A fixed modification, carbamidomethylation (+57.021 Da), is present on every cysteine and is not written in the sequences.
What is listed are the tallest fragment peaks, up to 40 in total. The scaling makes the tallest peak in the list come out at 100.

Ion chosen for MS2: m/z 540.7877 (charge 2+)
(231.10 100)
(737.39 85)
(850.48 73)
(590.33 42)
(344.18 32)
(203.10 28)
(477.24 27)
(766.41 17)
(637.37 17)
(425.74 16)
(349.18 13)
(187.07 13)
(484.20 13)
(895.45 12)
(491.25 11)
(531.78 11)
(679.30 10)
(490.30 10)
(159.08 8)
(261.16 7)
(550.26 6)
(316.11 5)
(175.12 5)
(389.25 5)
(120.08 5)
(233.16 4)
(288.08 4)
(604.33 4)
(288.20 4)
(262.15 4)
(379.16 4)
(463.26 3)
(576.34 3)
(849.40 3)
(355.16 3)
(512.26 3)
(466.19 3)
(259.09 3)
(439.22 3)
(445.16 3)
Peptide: TEIFLQSSR [very strong, 99%]
Mods: none; Molecular formula: C47H77N13O16; Monoisotopic mass: 1079.5611 Da; Precursor mass error: -0.3 ppm; Intensity explained: 76%; Backbone bonds with an ion: 7 of 8
Fragment annotation:
m/z 120.08: imm(F)
m/z 175.12: y1
m/z 203.10: a2
m/z 231.10: b2
m/z 233.16: int(IF-CO)
m/z 261.16: int(IF)
m/z 262.15: y2
m/z 344.18: b3
m/z 349.18: y3
m/z 425.74: y7++
m/z 463.26: a4
m/z 477.24: y4
m/z 491.25: b4
m/z 531.78: precursor-H2O++
m/z 576.34: a5
m/z 590.33: y5
m/z 604.33: b5
m/z 737.39: y6
m/z 850.48: y7

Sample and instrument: MS/MS fragmentation: HCD. No biological sample was used; the peptides were synthesised.